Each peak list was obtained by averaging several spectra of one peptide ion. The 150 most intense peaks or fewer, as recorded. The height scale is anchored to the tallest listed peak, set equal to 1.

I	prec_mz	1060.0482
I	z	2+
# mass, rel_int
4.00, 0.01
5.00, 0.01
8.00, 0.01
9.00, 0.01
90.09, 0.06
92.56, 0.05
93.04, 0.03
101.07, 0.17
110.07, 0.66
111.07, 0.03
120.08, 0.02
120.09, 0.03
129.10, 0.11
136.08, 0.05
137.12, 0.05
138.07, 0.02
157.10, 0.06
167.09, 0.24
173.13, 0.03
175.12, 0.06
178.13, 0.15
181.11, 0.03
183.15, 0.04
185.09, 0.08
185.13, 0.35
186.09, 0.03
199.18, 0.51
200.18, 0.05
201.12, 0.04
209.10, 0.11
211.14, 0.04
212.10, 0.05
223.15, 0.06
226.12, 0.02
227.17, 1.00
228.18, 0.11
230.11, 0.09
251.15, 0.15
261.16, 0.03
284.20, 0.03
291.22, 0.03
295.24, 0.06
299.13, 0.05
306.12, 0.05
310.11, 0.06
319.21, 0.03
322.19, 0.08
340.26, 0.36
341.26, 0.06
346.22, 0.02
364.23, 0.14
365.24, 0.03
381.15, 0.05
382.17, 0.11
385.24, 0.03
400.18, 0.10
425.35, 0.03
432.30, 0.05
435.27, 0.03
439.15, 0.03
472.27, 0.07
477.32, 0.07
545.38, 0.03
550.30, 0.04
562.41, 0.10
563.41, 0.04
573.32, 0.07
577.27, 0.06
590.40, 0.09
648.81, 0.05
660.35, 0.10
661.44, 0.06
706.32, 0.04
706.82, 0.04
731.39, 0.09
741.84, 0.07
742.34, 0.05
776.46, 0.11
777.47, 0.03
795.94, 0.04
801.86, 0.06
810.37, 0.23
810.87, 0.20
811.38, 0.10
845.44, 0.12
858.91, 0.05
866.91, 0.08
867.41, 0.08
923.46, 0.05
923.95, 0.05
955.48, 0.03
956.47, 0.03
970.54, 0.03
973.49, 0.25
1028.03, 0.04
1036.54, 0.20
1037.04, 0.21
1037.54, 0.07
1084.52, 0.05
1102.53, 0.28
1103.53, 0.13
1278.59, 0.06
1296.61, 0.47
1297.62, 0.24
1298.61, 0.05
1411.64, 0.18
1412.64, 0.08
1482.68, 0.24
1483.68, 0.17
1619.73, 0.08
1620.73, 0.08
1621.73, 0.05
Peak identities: b2 = 227.17, b3 = 340.26, b5 = 590.40, b6 = 661.44, b7 = 776.46, b8 = 970.54, b9 2+ = 550.30, a2 = 199.18, a5 = 562.41, LHA internal = 322.19, ILH internal = 364.23, ADH[Carbamidomethyl] internal = 381.15, ILHA internal = 435.27, DH[Carbamidomethyl]E internal = 439.15, LILH internal = 477.32, immonium Q = 101.07, immonium H = 110.07, immonium H M+1 = 111.07, a2 M+1 = 200.18, b2 M+1 = 228.18, b3 M+1 = 341.26, ILH internal M+1 = 365.24, a5 M+1 = 563.41, b7 M+1 = 777.47
Possible identities:
1. ILILHADH[Carbamidomethyl]EQNASTSTVR[Carbamidomethyl] - 0.85
Modified residues: carbamidomethylation on H8 and carbamidomethylation on R18
Chemical formula: C89H147N29O31
Theoretical neutral mass: 2118.0818 Da
Protein: Citrate synthase (gltA, P0ABH7)
Residues: 223-240
Order not shown by the fragments: L4-H5, Q10-R18

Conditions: In terms of species, the sample is from Escherichia coli. The technique used to fragment the peptides was HCD.